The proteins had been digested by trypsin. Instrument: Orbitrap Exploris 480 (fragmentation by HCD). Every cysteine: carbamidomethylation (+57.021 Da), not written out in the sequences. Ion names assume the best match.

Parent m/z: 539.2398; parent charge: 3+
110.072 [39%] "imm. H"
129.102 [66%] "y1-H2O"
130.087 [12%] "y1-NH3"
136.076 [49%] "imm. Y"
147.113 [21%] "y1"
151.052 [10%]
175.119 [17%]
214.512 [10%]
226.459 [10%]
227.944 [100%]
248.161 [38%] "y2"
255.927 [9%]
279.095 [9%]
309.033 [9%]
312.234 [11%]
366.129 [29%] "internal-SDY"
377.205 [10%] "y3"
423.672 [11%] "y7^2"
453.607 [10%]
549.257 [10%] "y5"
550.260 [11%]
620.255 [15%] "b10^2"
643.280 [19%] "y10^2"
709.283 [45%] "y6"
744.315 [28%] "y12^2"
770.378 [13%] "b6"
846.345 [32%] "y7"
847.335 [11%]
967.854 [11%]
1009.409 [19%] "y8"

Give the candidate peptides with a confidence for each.
  KSDYLYHCGDETK, probability 99%

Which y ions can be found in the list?
y1, y2, y3, y5, y6, y7, y8, y10 and y12.